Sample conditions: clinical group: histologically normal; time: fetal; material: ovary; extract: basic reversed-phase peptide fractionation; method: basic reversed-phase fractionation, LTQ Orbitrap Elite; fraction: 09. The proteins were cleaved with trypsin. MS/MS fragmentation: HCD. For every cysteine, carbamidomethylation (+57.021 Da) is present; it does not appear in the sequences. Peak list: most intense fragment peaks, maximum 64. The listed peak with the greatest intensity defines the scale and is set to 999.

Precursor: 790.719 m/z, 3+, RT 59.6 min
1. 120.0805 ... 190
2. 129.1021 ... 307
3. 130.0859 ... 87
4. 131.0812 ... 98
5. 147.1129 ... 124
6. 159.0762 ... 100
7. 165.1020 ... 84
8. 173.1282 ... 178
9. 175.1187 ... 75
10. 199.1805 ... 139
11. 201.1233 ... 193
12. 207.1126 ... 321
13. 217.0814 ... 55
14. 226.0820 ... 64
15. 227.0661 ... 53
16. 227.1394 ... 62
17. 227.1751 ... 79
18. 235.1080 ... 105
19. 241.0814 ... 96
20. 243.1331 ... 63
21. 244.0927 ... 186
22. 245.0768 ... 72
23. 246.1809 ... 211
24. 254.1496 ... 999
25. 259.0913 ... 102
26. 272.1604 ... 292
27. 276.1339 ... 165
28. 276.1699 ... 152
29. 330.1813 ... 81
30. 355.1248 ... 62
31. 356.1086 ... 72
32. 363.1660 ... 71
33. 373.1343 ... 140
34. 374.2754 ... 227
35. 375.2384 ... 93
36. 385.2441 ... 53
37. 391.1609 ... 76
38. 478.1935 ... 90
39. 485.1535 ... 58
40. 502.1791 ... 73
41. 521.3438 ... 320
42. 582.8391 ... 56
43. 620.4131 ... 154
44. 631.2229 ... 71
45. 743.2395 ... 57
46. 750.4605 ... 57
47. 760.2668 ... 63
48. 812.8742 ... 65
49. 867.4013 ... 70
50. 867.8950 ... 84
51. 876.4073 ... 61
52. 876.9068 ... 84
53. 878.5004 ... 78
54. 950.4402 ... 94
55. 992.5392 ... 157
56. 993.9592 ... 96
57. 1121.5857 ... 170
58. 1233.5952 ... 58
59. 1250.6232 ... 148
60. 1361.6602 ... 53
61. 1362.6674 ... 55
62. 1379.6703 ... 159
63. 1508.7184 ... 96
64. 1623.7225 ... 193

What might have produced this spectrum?
ASLLSFQDEEEENEEVFKVK [very strong]

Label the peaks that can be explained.
120.0805 is imm. F, 129.1021 is y(1)-H2O+, 130.0859 is y(1)-NH3+, 131.0812 is a(2)+, 147.1129 is y(1)+, 159.0762 is b(2)+, 173.1282 is internal SL-CO, 199.1805 is internal LL-CO, 201.1233 is internal SL, 207.1126 is internal SF-CO, 217.0814 is internal DE-CO, 227.0661 is internal DE-H2O, 227.1751 is internal LL, 235.1080 is internal SF, 241.0814 is internal EE-H2O, 244.0927 is internal QD, 245.0768 is internal DE, 246.1809 is y(2)+, 254.1496 is b(3)-H2O+, 259.0913 is internal EE, 272.1604 is b(3)+, 276.1339 is internal FQ, 276.1699 is internal FK, 355.1248 is internal QDE-H2O, 363.1660 is internal SFQ, 373.1343 is internal QDE, 374.2754 is y(3)+, 375.2384 is internal VFK, 385.2441 is b(4)+, 391.1609 is internal FQD, 478.1935 is internal SFQD, 502.1791 is internal QDEE, 521.3438 is y(4)+, 620.4131 is y(5)+, 867.4013 is y(14)-H2O++, 867.8950 is y(14)-NH3++, 876.4073 is y(14)++, 876.9068 is y(14)++ iso1, 878.5004 is y(7)+, 992.5392 is y(8)+, 1121.5857 is y(9)+, 1233.5952 is y(10)-NH3+, 1250.6232 is y(10)+, 1361.6602 is y(11)-H2O+, 1362.6674 is y(11)-H2O+ iso1, 1379.6703 is y(11)+, 1508.7184 is y(12)+, 1623.7225 is y(13)+

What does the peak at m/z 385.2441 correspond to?
The peak at m/z 385.2441 is assigned to b(4)+, which represents the first 4 residues (ASLL), charge 1+.